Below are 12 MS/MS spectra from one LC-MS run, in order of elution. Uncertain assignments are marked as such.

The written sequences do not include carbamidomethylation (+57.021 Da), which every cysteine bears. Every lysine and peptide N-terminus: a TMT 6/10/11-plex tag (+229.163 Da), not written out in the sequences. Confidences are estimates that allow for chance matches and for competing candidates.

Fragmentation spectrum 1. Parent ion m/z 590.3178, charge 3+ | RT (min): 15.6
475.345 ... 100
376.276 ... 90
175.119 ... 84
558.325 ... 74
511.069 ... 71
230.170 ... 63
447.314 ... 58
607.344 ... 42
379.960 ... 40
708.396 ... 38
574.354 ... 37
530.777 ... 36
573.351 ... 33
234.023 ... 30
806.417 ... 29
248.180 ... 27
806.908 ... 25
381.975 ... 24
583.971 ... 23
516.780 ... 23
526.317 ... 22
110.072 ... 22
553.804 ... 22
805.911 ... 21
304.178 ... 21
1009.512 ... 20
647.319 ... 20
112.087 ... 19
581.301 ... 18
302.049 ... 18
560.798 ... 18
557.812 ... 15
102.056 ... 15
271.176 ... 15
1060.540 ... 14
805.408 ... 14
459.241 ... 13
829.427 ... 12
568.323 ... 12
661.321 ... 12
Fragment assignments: 376.28 (y1), 447.31 (y2), 607.34 (y3), 304.18 (y3++), 708.40 (y4), 1060.54 (b7), 530.78 (b7++), 581.30 (b8++), 661.32 (b9++), 102.06 (imm E), 112.09 (imm R-NH3), 230.17 (tag ion)
Candidates, best first:
1. RIEESSETCAK selected as M+1 | moderate
Observed mass: 1767.932 Da (M+1 peak)

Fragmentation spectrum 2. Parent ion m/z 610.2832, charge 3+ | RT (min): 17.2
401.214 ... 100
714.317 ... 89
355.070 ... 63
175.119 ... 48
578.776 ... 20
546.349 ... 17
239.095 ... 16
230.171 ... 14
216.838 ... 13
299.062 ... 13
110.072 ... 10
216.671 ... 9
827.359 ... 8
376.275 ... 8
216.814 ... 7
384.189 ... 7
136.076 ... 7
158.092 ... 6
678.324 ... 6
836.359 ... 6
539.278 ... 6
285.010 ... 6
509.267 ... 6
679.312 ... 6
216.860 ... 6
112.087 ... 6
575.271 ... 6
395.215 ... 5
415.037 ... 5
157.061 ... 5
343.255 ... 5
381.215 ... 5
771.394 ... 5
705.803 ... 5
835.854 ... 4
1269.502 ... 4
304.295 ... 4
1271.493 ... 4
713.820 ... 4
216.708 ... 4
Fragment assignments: 175.12 (y1), 401.21 (y3), 679.31 (y5), 343.26 (b1), 575.27 (b7++), 714.32 (b9++), 827.36 (b11++), 158.09 (y1-NH3), 384.19 (y3-NH3), 705.80 (b9-NH3++), 112.09 (imm R-NH3), 136.08 (imm Y), 230.17 (tag ion)
Candidates, best first:
1. ICRESNCYDPER selected as M+1 | weak
Observed mass: 1827.828 Da (M+1 peak)

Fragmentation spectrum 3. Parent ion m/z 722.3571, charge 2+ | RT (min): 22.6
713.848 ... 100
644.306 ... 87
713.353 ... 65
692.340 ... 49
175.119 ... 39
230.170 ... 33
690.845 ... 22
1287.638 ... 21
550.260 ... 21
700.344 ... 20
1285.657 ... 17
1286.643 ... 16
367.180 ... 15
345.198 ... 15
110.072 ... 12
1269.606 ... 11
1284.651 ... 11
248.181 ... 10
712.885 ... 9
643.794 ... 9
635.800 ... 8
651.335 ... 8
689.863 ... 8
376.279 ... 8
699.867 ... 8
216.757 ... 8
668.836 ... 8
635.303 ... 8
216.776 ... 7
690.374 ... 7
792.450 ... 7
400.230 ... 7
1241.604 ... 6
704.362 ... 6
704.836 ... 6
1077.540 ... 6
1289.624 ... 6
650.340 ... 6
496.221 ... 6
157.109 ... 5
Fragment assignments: 175.12 (y1), 400.23 (y3), 1077.54 (y9), 367.18 (b1), 496.22 (b2), 1269.61 (b9), 157.11 (y1-H2O), 1241.60 (a9), 713.35 (parent-H2O++), 713.85 (parent-NH3++), 230.17 (tag ion)
Candidates, best first:
1. DETNYGIPQR plus a sodium ion in place of a proton (+21.982 Da), site not determined | very weak
Observed mass: 1442.700 Da

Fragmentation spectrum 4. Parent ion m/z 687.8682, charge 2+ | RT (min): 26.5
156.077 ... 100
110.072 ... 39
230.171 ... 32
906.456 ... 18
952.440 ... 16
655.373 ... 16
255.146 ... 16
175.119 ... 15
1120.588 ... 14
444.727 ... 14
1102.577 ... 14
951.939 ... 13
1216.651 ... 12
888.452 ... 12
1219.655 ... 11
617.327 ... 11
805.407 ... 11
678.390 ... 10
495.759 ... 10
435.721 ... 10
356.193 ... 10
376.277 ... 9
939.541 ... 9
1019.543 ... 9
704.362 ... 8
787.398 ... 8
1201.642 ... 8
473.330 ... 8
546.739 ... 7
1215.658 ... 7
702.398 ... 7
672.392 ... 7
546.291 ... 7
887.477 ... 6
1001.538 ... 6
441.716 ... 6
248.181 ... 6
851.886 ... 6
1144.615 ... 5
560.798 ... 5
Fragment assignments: 156.08 (y1), 255.15 (y2), 356.19 (y3), 546.29 (b3), 617.33 (b4), 704.36 (b5), 805.41 (b6), 906.46 (b7), 1019.54 (b8), 1120.59 (b9), 1219.66 (b10), 787.40 (b6-H2O), 888.45 (b7-H2O), 1001.54 (b8-H2O), 1102.58 (b9-H2O), 1201.64 (b10-H2O), 110.07 (imm H), 230.17 (tag ion)
Candidates, best first:
1. NMAASTTITVH | very strong
Modifications: only the fixed ones
Elemental formula: C55[13C]4H100N15[15N]O19S
Error: +3.1 ppm
Bonds covered: 8 of 10
Observed mass: 1373.722 Da

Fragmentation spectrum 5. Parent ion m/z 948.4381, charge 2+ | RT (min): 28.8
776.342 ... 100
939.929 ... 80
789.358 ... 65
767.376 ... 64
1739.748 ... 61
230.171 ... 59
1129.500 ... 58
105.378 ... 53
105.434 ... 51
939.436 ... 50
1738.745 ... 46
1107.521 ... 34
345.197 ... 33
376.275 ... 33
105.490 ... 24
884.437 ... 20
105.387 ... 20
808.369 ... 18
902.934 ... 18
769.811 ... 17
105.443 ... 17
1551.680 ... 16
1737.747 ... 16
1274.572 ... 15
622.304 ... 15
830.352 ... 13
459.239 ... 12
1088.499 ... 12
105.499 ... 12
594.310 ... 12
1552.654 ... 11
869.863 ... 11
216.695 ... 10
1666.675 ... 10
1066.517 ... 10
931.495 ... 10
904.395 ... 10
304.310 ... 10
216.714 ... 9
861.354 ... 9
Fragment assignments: 376.28 (y1), 767.38 (y4), 1088.50 (y7), 1274.57 (y9), 1551.68 (y11), 776.34 (y11++), 345.20 (b1), 459.24 (b2), 622.30 (b3), 808.37 (b5), 1129.50 (b8), 594.31 (a3), 939.44 (parent-H2O++), 939.93 (parent-NH3++), 230.17 (tag ion)
Candidates, best first:
1. DNYGELADCCAK plus a sodium ion in place of a proton (+21.982 Da), site not determined | strong
Observed mass: 1894.862 Da

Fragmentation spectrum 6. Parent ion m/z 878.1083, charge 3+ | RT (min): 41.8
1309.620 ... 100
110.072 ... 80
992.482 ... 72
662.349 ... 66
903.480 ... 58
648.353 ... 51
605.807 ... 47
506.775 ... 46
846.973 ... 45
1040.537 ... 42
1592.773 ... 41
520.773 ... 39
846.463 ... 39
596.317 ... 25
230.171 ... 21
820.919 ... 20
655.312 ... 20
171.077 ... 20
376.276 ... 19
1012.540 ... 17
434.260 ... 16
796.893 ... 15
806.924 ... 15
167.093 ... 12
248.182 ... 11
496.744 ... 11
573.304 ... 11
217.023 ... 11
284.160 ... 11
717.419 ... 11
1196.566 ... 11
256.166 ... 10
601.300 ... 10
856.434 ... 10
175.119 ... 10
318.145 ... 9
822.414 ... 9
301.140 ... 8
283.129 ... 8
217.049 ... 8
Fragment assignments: 175.12 (y1), 596.32 (y6), 822.41 (y8), 992.48 (y10), 496.74 (y10++), 1196.57 (y12), 1309.62 (y13), 655.31 (y13++), 1592.77 (y16), 796.89 (y16++), 434.26 (b2), 717.42 (b5), 846.46 (b6), 903.48 (b7), 1040.54 (b8), 520.77 (b8++), 605.81 (b10++), 662.35 (b11++), 820.92 (b14++), 1012.54 (a8), 171.08 (internal P(ox)G), 284.16 (internal P(ox)GL), 318.15 (internal FP(ox)G), 601.30 (internal P(ox)GLP(ox)GF), 110.07 (imm H), 230.17 (tag ion)
Candidates, best first:
1. GFP(ox)GLEGHP(ox)GLP(ox)GFP(ox)GPEGPP(ox)GPR | very weak
Observed mass: 2631.303 Da

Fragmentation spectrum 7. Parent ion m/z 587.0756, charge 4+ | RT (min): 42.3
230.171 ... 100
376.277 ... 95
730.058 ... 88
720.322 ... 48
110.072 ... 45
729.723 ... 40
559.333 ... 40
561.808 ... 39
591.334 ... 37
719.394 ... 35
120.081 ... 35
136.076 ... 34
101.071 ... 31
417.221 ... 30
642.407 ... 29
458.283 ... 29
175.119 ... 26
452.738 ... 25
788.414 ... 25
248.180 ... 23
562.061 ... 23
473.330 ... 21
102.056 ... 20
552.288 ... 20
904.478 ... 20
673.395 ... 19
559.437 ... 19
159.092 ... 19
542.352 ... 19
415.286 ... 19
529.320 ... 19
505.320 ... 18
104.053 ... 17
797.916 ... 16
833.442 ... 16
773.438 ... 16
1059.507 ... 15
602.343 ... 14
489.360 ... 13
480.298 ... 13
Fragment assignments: 376.28 (y1), 773.44 (y5), 415.29 (b3++), 602.34 (y3-NH3), 102.06 (imm E), 104.05 (imm M), 136.08 (imm Y), 230.17 (tag ion)
Candidates, best first:
1. LKEIYENMAPGENK with a sodium ion in place of a proton (+21.982 Da); the site is not settled | very weak
Observed mass: 2344.273 Da

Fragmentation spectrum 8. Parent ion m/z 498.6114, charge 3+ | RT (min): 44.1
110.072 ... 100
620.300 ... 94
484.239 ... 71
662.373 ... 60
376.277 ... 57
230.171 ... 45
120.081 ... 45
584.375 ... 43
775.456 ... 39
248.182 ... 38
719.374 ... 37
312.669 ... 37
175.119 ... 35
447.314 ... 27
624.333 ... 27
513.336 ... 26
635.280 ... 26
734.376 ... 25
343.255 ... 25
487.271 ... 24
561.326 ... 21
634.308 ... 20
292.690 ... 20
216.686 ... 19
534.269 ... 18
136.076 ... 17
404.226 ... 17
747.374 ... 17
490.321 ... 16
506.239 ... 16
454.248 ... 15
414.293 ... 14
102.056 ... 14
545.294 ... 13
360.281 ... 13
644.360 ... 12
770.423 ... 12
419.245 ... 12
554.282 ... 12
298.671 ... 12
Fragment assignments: 175.12 (y1), 404.23 (y3), 620.30 (y5), 719.37 (y6), 343.26 (b1), 561.33 (b2), 662.37 (b3), 775.46 (b4), 644.36 (b3-H2O), 102.06 (imm E), 230.17 (tag ion)
Candidates, best first:
1. LW(diox)TLVSEQTR | strong
Modifications: dioxidation on W2
Elemental formula: C63[13C]4H109N16[15N]O21
Error: +2.4 ppm
Bonds covered: 7 of 9
Observed mass: 1492.812 Da

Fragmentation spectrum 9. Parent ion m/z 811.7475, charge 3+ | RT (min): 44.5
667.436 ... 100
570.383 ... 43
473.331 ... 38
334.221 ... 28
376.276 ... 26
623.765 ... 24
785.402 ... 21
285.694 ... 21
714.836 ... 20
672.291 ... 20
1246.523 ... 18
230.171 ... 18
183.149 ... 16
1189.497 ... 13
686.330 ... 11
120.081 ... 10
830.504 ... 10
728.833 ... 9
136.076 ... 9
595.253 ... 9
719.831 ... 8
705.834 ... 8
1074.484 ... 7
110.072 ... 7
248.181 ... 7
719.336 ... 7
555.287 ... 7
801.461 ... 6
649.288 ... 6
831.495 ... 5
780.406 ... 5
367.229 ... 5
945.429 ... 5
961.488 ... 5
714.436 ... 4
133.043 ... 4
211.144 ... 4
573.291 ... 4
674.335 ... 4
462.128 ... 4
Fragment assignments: 376.28 (y1), 473.33 (y2), 570.38 (y3), 285.69 (y3++), 667.44 (y4), 334.22 (y4++), 830.50 (y5), 367.23 (b1), 555.29 (b3), 686.33 (b4), 785.40 (b5), 945.43 (b6), 1074.48 (b7), 1189.50 (b8), 595.25 (b8++), 1246.52 (b9), 623.77 (b9++), 672.29 (b10++), 728.83 (b11++), 719.83 (b11-H2O++), 183.15 (internal PI-CO), 211.14 (internal PI), 462.13 (internal CEDG), 110.07 (imm H), 120.08 (imm F), 133.04 (imm C(cam)), 136.08 (imm Y), 230.17 (tag ion)
Candidates, best first:
1. HGMMVCEDGPIFYPPPK | very strong
Modifications: only the fixed ones
Elemental formula: C105[13C]8H171N23[15N]2O28S3
Error: +4.5 ppm
Bonds covered: 15 of 16
Observed mass: 2432.221 Da

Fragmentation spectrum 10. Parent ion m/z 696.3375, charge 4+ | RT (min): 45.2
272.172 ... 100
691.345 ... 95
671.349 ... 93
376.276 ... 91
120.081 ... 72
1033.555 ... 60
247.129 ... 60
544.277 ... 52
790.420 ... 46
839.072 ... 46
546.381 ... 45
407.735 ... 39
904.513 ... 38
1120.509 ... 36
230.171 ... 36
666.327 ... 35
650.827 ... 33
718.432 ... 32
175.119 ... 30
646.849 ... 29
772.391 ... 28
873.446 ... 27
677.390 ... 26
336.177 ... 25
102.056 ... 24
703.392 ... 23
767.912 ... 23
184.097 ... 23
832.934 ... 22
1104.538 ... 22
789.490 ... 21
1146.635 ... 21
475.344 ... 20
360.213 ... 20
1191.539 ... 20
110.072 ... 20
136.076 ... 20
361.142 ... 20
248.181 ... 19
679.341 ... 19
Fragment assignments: 175.12 (y1), 671.35 (y6), 336.18 (y6++), 772.39 (y7), 873.45 (y8), 1120.51 (y10), 1191.54 (y11), 544.28 (b3), 691.35 (b4), 790.42 (b5), 1104.54 (b9), 102.06 (imm E), 120.08 (imm F), 230.17 (tag ion)
Candidates, best first:
1. PGCFVAGADINM(ox)LASCTTPQEAAR | strong
Modifications: oxidation on M12
Elemental formula: C113[13C]4H189N32[15N]O39S3
Error: +4.4 ppm
Bonds covered: 10 of 23
Observed mass: 2781.321 Da

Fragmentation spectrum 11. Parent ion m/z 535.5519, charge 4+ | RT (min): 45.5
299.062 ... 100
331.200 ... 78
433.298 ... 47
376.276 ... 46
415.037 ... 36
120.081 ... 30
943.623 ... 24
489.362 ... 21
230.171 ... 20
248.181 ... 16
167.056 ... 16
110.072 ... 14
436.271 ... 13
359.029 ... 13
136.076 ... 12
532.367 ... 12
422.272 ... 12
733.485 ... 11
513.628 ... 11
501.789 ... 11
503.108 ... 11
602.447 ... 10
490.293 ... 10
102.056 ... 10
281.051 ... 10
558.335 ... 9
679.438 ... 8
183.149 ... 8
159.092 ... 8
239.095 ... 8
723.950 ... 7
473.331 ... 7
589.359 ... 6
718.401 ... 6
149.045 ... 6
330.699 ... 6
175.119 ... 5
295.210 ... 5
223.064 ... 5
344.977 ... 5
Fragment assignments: 376.28 (y1), 433.30 (y2), 532.37 (y3), 679.44 (y4), 490.29 (b2), 589.36 (b3), 718.40 (b4), 102.06 (imm E), 120.08 (imm F), 230.17 (tag ion)
Candidates, best first:
1. M(ox)IVESETQSPLFVGK | very strong
Modifications: oxidation on M1
Elemental formula: C90[13C]8H161N19[15N]2O29S
Error: +4.0 ppm
Bonds covered: 7 of 14
Observed mass: 2138.178 Da

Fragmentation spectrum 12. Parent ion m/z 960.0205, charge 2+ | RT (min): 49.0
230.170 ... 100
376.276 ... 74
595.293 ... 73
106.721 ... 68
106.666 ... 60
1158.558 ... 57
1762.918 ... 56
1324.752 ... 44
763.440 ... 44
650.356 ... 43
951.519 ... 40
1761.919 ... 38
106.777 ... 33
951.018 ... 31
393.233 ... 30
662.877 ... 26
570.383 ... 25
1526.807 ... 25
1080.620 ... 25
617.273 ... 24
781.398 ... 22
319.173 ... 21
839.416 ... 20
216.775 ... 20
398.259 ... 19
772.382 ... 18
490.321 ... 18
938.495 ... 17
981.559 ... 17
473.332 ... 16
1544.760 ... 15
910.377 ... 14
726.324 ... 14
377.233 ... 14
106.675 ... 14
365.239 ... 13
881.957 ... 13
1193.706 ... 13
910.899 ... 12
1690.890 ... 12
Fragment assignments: 376.28 (y1), 981.56 (y7), 1080.62 (y8), 1193.71 (y9), 1324.75 (y10), 662.88 (y10++), 1526.81 (y12), 393.23 (b1), 595.29 (b3), 839.42 (b5), 938.50 (b6), 365.24 (a1), 951.02 (parent-H2O++), 230.17 (tag ion), 951.52 (parent-H2O++ M+1)
Candidates, best first:
1. YSDMIVAAIQAEK and a sodium ion in place of a proton (+21.982 Da), position not fixed by the fragments | strong
Observed mass: 1918.026 Da

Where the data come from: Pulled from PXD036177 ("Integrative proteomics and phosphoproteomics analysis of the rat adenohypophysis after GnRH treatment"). Taxonomy: Rattus norvegicus. Conditions of this sample: material: adenohypophysis; multiplexed conditions: negative control and GnRH (gonadorelin) treated. Cleavage enzyme: trypsin. Fragmentation by HCD; spectra measured on Q Exactive HF.